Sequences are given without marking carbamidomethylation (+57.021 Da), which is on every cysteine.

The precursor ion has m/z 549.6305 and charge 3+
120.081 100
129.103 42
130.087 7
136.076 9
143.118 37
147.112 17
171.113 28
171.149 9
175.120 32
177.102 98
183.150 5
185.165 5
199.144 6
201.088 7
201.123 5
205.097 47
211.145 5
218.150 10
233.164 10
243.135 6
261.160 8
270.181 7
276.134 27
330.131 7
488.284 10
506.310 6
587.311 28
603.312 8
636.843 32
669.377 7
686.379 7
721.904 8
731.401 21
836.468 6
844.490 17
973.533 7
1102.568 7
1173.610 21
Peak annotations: 120.081 -> F immonium; 143.118 -> int(AV-CO); 171.113 -> int(AV); 171.149 -> int(VV-CO); 175.120 -> y1; 177.102 -> a2; 199.144 -> int(VV); 201.088 -> int(AE); 205.097 -> b2; 243.135 -> int(EI); 270.181 -> int(AVV); 276.134 -> b3; 330.131 -> int(AEE); 488.284 -> y4; 587.311 -> y10^2+; 603.312 -> y5; 636.843 -> b12^2+; 686.379 -> y12^2+; 721.904 -> y13^2+; 731.401 -> y6; 844.490 -> y7; 973.533 -> y8; 1102.568 -> y9; 1173.610 -> y10
First choice: GFAVVAEEIKDLAER [almost certain, 99%]
Mods: none
Chemical formula: C73H119N19O24
Calculated monoisotopic mass: 1645.8675 Da
Precursor mass error: +1.3 ppm
Share of listed intensity explained: 80%
Cleavages seen: 11 of 14
Source protein: Methyl-accepting protein RppA (rppA, Q1CZX9)
Location: 503-517
Protein's organism: Myxococcus xanthus
Residues the ladder does not order: G1-F2, A13-E14

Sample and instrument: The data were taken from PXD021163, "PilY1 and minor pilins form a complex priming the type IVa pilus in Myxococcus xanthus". In terms of species, the sample is from Myxococcus xanthus DK 1622. The protein sample was treated with trypsin for digestion. What were the spectra measured on? Q Exactive.